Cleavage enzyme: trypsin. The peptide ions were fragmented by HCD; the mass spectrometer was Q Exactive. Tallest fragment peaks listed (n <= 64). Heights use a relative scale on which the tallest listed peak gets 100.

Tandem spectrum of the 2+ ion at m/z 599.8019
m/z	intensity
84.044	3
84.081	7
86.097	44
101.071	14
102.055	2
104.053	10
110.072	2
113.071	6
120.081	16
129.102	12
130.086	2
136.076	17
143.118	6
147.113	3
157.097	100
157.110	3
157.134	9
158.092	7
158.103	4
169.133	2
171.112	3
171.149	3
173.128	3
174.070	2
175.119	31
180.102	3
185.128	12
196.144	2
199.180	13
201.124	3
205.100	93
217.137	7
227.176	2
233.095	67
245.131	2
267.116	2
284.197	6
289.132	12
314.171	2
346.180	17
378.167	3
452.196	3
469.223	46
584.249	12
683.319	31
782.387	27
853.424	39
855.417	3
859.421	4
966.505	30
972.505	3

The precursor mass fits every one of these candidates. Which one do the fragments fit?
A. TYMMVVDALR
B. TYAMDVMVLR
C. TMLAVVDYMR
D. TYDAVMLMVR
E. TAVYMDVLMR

C, i.e. TMLAVVDYMR. b and y ions matched to peaks: 1 for A, 1 for B, 9 for C, 1 for D and 1 for E.

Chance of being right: 0.99
Ion assignments: 175.119 is y(1) | 469.223 is y(3) | 584.249 is y(4) | 683.319 is y(5) | 782.387 is y(6) | 853.424 is y(7) | 966.505 is y(8) | 233.095 is b(2) | 346.180 is b(3) | 157.110 is y(1)-18 | 158.092 is y(1)-17 | 289.132 is y(2)-17 | 452.196 is y(3)-17 | 205.100 is a(2) | 143.118 is AV-28 internal | 157.134 is LA-28 internal | 171.112 is AV internal | 185.128 is LA internal | 217.137 is ML-28 internal | 245.131 is ML internal | 284.197 is LAV internal | 314.171 is VVD internal | 378.167 is VDY internal | 86.097 is imm(L/I) | 104.053 is imm(M) | 136.076 is imm(Y)